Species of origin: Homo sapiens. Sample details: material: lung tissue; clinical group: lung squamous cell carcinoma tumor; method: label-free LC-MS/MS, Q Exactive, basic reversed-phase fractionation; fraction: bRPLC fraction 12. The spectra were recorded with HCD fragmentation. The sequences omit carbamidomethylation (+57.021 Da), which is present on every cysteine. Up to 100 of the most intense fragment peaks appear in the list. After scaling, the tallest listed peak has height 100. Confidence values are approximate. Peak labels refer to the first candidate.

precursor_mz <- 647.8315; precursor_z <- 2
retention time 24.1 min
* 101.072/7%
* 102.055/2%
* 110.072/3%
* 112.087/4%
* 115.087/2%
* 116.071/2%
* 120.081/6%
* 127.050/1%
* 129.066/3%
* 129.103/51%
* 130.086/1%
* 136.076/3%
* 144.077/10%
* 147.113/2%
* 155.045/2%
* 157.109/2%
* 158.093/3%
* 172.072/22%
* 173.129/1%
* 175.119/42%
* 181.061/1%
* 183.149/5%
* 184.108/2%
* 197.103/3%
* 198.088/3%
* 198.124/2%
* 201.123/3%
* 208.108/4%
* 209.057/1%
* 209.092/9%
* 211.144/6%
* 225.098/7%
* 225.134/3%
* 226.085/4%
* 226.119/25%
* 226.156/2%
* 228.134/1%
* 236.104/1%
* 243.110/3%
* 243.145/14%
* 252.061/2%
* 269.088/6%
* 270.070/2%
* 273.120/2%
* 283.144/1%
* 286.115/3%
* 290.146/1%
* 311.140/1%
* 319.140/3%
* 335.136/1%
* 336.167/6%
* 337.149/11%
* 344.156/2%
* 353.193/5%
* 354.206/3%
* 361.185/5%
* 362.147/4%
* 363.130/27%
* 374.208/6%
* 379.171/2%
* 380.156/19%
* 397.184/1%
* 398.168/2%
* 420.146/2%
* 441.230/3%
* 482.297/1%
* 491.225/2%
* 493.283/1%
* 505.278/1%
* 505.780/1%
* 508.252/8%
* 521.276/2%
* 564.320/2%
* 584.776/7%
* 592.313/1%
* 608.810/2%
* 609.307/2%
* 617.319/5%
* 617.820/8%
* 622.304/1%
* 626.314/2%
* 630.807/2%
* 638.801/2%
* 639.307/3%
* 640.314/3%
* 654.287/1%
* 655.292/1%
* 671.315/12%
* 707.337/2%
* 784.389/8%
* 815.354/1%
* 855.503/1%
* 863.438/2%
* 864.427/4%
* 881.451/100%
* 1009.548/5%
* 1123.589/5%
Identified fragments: 101.072: immonium Q; 112.087: immonium R-NH3; 120.081: immonium F; 136.076: immonium Y; 144.077: a1; 157.109: y1-H2O; 158.093: y1-NH3; 172.072: b1; 175.119: y1; 183.149: internal PL-CO; 211.144: internal PL; 226.156: internal KP; 243.145: internal NK; 269.088: b2-NH3; 273.120: y2-NH3; 283.144: internal YF-CO; 286.115: b2; 290.146: y2; 311.140: internal YF; 344.156: y3-NH3; 361.185: y3; 374.208: internal PLY; 397.184: b3-NH3; 441.230: y7++; 491.225: y4-NH3; 505.278: y8++; 505.780: y8++ M+1; 508.252: y4; 521.276: internal PLYF; 592.313: internal PLYFA; 654.287: y5-NH3; 671.315: y5; 707.337: internal PLYFAD; 863.438: y7-H2O; 864.427: y7-NH3; 881.451: y7; 1009.548: y8; 1123.589: y9
Best match: [+43.0058]-QNKPLYFADR
Match probability: 0.99
Calculated mass: 1293.6466 Da
Precursor error: +1.4 ppm
Intensity explained: 52%
Cleavages seen: 8 of 9
Protein: Annexin A2 (ANXA2, P07355)
Location: 264-273